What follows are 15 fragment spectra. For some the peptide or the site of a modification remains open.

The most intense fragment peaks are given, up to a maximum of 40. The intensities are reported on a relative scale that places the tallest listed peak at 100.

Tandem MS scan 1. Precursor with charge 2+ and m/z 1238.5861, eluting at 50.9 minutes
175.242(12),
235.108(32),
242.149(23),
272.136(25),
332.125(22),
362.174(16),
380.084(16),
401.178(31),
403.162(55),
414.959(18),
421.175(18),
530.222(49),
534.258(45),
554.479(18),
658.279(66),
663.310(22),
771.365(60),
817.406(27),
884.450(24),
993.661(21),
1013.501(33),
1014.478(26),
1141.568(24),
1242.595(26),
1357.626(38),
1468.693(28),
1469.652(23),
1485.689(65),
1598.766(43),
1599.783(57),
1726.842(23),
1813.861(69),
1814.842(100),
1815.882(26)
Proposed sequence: DFSALESQLQDTQELLQEEN[Ammonia-loss]R
Reliability: 70%
Ions assigned: [(235.108, "a_2"), (242.149, "internal QL"), (272.136, "y_2"), (332.125, "b_3-H2O"), (401.178, "y_3"), (403.162, "b_4-H2O"), (421.175, "b_4"), (530.222, "y_4"), (534.258, "b_5"), (658.279, "y_5"), (663.310, "b_6"), (771.365, "y_6"), (884.450, "y_7"), (1013.501, "y_8"), (1242.595, "y_10"), (1357.626, "y_11"), (1485.689, "y_12"), (1598.766, "y_13"), (1726.842, "y_14"), (1813.861, "y_15")]

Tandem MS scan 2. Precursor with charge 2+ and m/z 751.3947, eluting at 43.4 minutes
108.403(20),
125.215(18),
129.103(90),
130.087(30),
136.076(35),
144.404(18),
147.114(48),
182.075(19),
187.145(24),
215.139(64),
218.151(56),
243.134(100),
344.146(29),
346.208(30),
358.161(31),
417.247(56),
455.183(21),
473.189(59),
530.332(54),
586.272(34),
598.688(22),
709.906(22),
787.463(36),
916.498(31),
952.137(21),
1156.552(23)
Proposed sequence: [Formyl]-TIDDLEEKLAQAK
Reliability: 80%
Other candidates: T[Formyl]IDDLEEKLAQAK (5%)
These differ only in where the modification sits.
Organism: Homo sapiens
Ions assigned (top candidate): [(129.103, "y_1-H2O"), (130.087, "y_1-NH3"), (147.114, "y_1"), (215.139, "a_2"), (218.151, "y_2"), (243.134, "b_2"), (344.146, "internal IDD"), (346.208, "y_3"), (358.161, "b_3"), (417.247, "y_4"), (455.183, "b_4-H2O"), (473.189, "b_4"), (530.332, "y_5"), (586.272, "b_5"), (787.463, "y_7"), (916.498, "y_8")]

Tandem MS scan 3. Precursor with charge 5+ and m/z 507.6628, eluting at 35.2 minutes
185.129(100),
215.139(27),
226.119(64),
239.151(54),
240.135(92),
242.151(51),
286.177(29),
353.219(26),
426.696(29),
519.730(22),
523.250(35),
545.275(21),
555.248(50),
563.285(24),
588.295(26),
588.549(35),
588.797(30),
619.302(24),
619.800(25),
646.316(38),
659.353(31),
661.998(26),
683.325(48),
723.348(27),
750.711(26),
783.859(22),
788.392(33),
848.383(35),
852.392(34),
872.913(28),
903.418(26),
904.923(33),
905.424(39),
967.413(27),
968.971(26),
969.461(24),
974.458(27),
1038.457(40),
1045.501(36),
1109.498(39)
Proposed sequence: not identified

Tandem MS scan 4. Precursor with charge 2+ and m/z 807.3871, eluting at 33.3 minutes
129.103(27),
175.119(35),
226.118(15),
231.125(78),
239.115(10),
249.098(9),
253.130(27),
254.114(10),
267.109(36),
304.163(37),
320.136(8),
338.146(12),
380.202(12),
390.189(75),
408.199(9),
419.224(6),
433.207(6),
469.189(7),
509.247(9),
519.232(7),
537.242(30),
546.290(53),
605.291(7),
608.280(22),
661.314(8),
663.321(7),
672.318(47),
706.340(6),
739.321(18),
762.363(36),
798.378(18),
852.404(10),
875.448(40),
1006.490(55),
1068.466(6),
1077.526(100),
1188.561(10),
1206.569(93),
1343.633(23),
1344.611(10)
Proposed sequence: [Formyl]-NKHEAMITDLEER
Reliability: 80%
Other candidates: NK[Formyl]HEAMITDLEER (10%)
These differ only in where the modification sits.
Organism: Homo sapiens
Ions assigned (top candidate): [(175.119, "y_1"), (239.115, "internal HE-CO"), (249.098, "internal HE-H2O"), (253.130, "b_2-H2O"), (254.114, "b_2-NH3"), (267.109, "internal HE"), (304.163, "y_2"), (320.136, "internal HEA-H2O"), (338.146, "internal HEA"), (380.202, "a_3"), (390.189, "b_3-H2O"), (408.199, "b_3"), (433.207, "y_3"), (469.189, "internal HEAM"), (509.247, "a_4"), (519.232, "b_4-H2O"), (537.242, "b_4"), (546.290, "y_4"), (608.280, "b_5"), (661.314, "y_5"), (672.318, "y_11^2+"), (739.321, "b_6"), (762.363, "y_6"), (798.378, "prec-H2O^2+"), (852.404, "b_7"), (875.448, "y_7"), (1006.490, "y_8"), (1077.526, "y_9"), (1188.561, "y_10-H2O"), (1206.569, "y_10"), (1343.633, "y_11")]

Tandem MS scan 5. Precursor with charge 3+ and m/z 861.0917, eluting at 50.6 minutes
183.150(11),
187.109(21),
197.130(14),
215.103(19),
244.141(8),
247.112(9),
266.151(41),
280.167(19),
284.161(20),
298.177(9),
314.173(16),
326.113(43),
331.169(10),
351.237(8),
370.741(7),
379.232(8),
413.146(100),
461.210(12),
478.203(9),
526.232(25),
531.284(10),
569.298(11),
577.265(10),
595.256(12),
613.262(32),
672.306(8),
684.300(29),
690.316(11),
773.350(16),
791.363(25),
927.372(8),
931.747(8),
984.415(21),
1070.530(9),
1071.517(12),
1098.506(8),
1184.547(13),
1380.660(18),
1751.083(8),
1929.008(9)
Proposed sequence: DVVM[Oxidation]TQTPLSLPVSLGDQASISC[Trioxidation]R
Reliability: 85%
PTMs: oxidation on M4 and trioxidation on C23; Share of listed intensity explained: 80%; Bond coverage: 12 of 23; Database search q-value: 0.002
Ions assigned: [(187.109, "a_2"), (197.130, "internal PV"), (215.103, "b_2"), (247.112, "internal VM[Oxidation]"), (266.151, "internal PVS-H2O"), (280.167, "internal PLS-H2O"), (284.161, "internal PVS"), (298.177, "internal PLS"), (314.173, "b_3"), (326.113, "y_2"), (413.146, "y_3"), (461.210, "b_4"), (526.232, "y_4"), (569.298, "internal PVSLGD"), (595.256, "y_5-H2O"), (613.262, "y_5"), (672.306, "b_6-H2O"), (684.300, "y_6"), (690.316, "b_6"), (773.350, "b_7-H2O"), (791.363, "b_7"), (984.415, "y_9"), (1070.530, "b_10-H2O"), (1071.517, "b_10-NH3"), (1380.660, "y_13")]

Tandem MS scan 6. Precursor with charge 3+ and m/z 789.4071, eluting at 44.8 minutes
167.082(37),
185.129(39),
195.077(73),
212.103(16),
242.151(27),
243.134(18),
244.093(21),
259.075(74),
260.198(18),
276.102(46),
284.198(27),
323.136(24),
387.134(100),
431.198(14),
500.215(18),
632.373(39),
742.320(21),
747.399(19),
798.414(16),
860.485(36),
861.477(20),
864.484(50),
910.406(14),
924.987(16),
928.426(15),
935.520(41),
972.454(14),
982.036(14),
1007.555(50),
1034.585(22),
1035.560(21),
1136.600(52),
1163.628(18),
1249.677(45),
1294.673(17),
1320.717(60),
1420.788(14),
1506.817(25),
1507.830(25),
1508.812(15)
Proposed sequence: QM[Oxidation]QLENVSVALEFLDRESIK isolated at M+1
Reliability: 85%
PTMs: oxidation on M2; Share of listed intensity explained: 67%; Bond coverage: 11 of 19
Ions assigned: [(185.129, "internal AL"), (212.103, "b_2-CH4SO"), (242.151, "internal QL"), (243.134, "internal LE"), (244.093, "internal EN"), (259.075, "b_2-NH3"), (260.198, "y_2"), (276.102, "b_2"), (284.198, "internal VAL"), (387.134, "b_3-NH3"), (500.215, "b_4-NH3"), (632.373, "y_5"), (742.320, "b_6-H2O"), (747.399, "y_6"), (860.485, "y_7"), (924.987, "y_16^2+"), (928.426, "b_8-H2O"), (1007.555, "y_8"), (1136.600, "y_9"), (1249.677, "y_10"), (1294.673, "b_12-CH4SO"), (1320.717, "y_11"), (1506.817, "y_13"), (1507.830, "y_13 13C")]

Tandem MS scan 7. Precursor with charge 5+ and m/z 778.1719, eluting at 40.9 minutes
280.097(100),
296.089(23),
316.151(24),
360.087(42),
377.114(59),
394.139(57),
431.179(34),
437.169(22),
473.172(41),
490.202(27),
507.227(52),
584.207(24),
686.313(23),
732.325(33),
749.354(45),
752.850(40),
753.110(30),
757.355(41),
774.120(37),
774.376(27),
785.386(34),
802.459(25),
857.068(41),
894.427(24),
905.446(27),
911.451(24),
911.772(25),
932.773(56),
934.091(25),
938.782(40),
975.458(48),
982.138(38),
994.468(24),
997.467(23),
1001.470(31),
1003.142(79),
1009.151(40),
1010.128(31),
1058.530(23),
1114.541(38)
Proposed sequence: SIDDLEEKVAHAKEENLSM[Dioxidation]HQMLDQTLLELNNM[Oxidation]
Reliability: 15%
Other candidates: SIDDLEEKVAHAKEENLSMHQM[Dioxidation]LDQTLLELNNM[Oxidation] (15%)
These differ only in where the modification sits.
Ions assigned (top candidate): [(280.097, "y_2"), (316.151, "b_3"), (377.114, "y_3-NH3"), (394.139, "y_3"), (431.179, "b_4"), (490.202, "y_4-NH3"), (507.227, "y_4"), (732.325, "y_6-NH3"), (749.354, "y_6"), (894.427, "b_23^3+"), (932.773, "b_24^3+"), (975.458, "b_25^3+")]

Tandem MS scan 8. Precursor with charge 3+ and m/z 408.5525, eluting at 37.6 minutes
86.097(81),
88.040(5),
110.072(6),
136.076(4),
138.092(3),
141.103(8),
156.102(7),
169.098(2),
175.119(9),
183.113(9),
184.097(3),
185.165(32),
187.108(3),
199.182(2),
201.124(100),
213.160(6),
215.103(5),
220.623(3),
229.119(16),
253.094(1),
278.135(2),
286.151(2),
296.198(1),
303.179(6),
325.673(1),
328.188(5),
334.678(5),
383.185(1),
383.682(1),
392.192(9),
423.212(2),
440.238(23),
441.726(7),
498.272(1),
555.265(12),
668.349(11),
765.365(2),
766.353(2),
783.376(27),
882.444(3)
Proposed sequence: DLLVDLDHQR
Reliability: 99%
PTMs: none; Share of listed intensity explained: 91%; Bond coverage: 8 of 9; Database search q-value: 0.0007; Organism: Homo sapiens
Ions assigned: [(86.097, "immonium L/I"), (88.040, "a_1"), (110.072, "immonium H"), (175.119, "y_1"), (185.165, "internal LV-CO"), (187.108, "internal VD-CO"), (201.124, "a_2"), (213.160, "internal LV"), (215.103, "internal VD"), (220.623, "y_3^2+"), (229.119, "b_2"), (253.094, "internal DH"), (278.135, "y_4^2+"), (286.151, "y_2-NH3"), (303.179, "y_2"), (325.673, "y_5-H2O^2+"), (328.188, "internal LVD"), (334.678, "y_5^2+"), (383.185, "y_6-H2O^2+"), (383.682, "y_6-NH3^2+"), (392.192, "y_6^2+"), (423.212, "y_3-NH3"), (440.238, "y_3"), (441.726, "y_7^2+"), (498.272, "y_8^2+"), (555.265, "y_4"), (668.349, "y_5"), (765.365, "y_6-H2O"), (766.353, "y_6-NH3"), (783.376, "y_6"), (882.444, "y_7")]

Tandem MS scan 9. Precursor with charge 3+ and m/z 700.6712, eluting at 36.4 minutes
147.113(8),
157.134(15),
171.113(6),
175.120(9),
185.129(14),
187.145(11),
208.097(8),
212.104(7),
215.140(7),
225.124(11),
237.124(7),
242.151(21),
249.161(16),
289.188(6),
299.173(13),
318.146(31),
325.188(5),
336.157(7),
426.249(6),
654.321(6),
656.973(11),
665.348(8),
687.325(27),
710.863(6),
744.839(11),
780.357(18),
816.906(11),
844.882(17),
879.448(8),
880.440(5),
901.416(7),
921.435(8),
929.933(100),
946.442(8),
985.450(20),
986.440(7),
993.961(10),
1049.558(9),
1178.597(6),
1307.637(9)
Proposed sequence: unidentified

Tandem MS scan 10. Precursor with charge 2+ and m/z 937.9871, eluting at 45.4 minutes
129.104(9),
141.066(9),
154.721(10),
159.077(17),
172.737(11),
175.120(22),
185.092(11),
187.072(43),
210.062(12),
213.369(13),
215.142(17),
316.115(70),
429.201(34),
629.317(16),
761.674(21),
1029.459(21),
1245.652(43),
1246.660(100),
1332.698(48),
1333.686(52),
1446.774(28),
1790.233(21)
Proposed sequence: GEELLSPLN[Deamidated]LEQAAYAR
Reliability: 60%
Other candidates: GEELLSPLNLEQAAYAR isolated at M+1 (10%); GEELLSPLNLEQ[Deamidated]AAYAR (10%)
Ions assigned (top candidate): [(159.077, "a_2"), (175.120, "y_1"), (185.092, "internal SP"), (187.072, "b_2"), (316.115, "b_3"), (429.201, "b_4"), (629.317, "b_6"), (1246.660, "y_11"), (1333.686, "y_12"), (1446.774, "y_13")]

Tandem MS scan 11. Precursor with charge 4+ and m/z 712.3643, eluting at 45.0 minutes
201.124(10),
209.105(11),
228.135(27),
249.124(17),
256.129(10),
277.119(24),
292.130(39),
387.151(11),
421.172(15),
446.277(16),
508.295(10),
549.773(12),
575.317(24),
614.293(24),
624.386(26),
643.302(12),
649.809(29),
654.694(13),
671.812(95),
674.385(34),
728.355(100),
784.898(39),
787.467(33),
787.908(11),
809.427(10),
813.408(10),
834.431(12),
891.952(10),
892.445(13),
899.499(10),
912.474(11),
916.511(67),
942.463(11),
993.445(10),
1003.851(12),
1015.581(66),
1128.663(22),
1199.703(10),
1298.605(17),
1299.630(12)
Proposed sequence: SGFEPASLK[Carboxymethyl]EEVGEEAIVELVENGKK
Reliability: 35%
Ions assigned: [(256.129, "internal PAS"), (292.130, "b_3"), (387.151, "internal GEEA"), (421.172, "b_4"), (446.277, "y_4"), (508.295, "y_9^2+"), (575.317, "y_5"), (674.385, "y_6"), (787.467, "y_7"), (809.427, "y_22^3+"), (916.511, "y_8"), (1015.581, "y_9"), (1128.663, "y_10"), (1199.703, "y_11")]

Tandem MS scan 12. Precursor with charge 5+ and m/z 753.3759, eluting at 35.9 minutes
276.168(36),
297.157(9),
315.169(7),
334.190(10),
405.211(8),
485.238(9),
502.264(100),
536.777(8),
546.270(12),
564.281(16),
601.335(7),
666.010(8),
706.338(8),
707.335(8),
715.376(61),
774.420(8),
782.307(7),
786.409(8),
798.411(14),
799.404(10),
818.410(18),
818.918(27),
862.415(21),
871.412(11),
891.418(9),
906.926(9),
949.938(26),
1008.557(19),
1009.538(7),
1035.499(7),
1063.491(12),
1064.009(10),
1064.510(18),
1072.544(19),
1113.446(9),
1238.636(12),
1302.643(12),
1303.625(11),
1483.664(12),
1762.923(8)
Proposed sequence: NISAGSLGSLLGHHHGQGAESDPHVTEPLM[Oxidation]GGVPETR isolated at M+2
Reliability: 90%
PTMs: oxidation on M30; Share of listed intensity explained: 68%; Bond coverage: 10 of 36; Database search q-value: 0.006; Organism: Homo sapiens
Ions assigned: [(276.168, "y_2"), (297.157, "b_3-H2O"), (315.169, "b_3"), (334.190, "internal PHV"), (405.211, "y_3"), (485.238, "y_4-NH3"), (502.264, "y_4"), (536.777, "y_10^2+"), (564.281, "internal PHVTE"), (601.335, "y_5"), (715.376, "y_7"), (798.411, "y_8-CH4SO"), (818.410, "y_15^2+"), (818.918, "y_15^2+ 13C"), (862.415, "y_8"), (1008.557, "y_10-CH4SO"), (1063.491, "b_22^2+"), (1072.544, "y_10"), (1238.636, "y_12-CH4SO"), (1302.643, "y_12")]

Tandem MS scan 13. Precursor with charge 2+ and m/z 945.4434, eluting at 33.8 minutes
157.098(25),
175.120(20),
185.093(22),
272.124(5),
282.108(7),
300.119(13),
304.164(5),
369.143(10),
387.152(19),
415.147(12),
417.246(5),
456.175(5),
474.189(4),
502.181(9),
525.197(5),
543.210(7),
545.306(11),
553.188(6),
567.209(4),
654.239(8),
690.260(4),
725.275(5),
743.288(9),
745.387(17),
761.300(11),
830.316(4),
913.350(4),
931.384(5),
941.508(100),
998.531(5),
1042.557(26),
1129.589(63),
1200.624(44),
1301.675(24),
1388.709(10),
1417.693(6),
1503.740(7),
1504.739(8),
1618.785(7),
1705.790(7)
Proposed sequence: SPSDS[Formyl]STASTPVAEQIER
Reliability: 70%
Other candidates: SPSDSS[Formyl]TASTPVAEQIER (20%)
These differ only in where the modification sits.
Organism: Homo sapiens
Ions assigned (top candidate): [(157.098, "a_2"), (175.120, "y_1"), (185.093, "b_2"), (272.124, "b_3"), (282.108, "internal PSD-H2O"), (300.119, "internal PSD"), (304.164, "y_2"), (369.143, "b_4-H2O"), (387.152, "b_4"), (415.147, "internal PSDS[Formyl]"), (417.246, "y_3"), (474.189, "a_5"), (502.181, "b_5"), (545.306, "y_4"), (690.260, "b_7"), (743.288, "b_8-H2O"), (745.387, "y_6"), (761.300, "b_8"), (830.316, "b_9-H2O"), (941.508, "y_8"), (1042.557, "y_9"), (1129.589, "y_10"), (1200.624, "y_11"), (1301.675, "y_12"), (1388.709, "y_13"), (1503.740, "y_14"), (1504.739, "y_14 13C"), (1705.790, "y_16")]

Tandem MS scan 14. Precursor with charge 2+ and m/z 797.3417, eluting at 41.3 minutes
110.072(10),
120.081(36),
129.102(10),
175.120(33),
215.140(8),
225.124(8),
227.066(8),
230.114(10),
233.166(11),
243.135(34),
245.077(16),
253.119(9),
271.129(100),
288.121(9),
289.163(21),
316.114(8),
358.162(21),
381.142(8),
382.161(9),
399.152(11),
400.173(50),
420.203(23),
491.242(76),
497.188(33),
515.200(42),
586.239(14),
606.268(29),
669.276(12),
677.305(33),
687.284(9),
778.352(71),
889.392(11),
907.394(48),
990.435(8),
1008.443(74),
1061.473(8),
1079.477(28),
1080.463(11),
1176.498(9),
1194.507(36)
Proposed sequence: [Formyl]-ELEDATETADAMNR
Reliability: 90%
PTMs: formylation on the N-terminus; Share of listed intensity explained: 88%; Bond coverage: 12 of 13; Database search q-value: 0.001; Organism: Homo sapiens
Ions assigned: [(175.120, "y_1"), (227.066, "internal ED-H2O"), (243.135, "a_2"), (245.077, "internal ED"), (253.119, "b_2-H2O"), (271.129, "b_2"), (288.121, "internal DAT"), (289.163, "y_2"), (316.114, "internal EDA"), (358.162, "internal LED"), (382.161, "b_3-H2O"), (400.173, "b_3"), (420.203, "y_3"), (491.242, "y_4"), (497.188, "b_4-H2O"), (515.200, "b_4"), (586.239, "b_5"), (606.268, "y_5"), (669.276, "b_6-H2O"), (677.305, "y_6"), (687.284, "b_6"), (778.352, "y_7"), (889.392, "y_8-H2O"), (907.394, "y_8"), (990.435, "y_9-H2O"), (1008.443, "y_9"), (1061.473, "y_10-H2O"), (1079.477, "y_10"), (1176.498, "y_11-H2O"), (1194.507, "y_11")]

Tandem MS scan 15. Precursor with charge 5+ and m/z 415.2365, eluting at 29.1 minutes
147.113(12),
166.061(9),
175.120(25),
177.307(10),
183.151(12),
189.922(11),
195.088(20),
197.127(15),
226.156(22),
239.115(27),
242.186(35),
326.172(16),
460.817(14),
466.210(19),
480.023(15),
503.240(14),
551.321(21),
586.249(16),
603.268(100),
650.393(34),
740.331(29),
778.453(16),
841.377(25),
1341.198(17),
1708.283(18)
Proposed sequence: LKPKPIDVQVITHHM[Dioxidation]QR
Reliability: 35%
Ions assigned: [(175.120, "y_1"), (226.156, "internal KP"), (239.115, "internal TH"), (242.186, "b_2"), (326.172, "internal PID"), (466.210, "y_3"), (551.321, "internal PKPID"), (586.249, "y_4-NH3"), (603.268, "y_4"), (650.393, "internal PKPIDV"), (740.331, "y_5"), (841.377, "y_6")]

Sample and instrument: The biological source of the sample is Homo sapiens. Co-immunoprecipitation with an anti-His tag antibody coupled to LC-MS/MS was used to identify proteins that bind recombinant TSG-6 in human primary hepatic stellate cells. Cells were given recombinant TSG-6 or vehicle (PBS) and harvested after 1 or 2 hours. Sample conditions: material: primary hepatic stellate cells; treatment: vehicle (PBS); time: 1 h; extract: anti-His tag co-immunoprecipitation. Enzymatic digestion was performed using trypsin. Acquisition details: instrument Orbitrap Fusion, fragmentation HCD.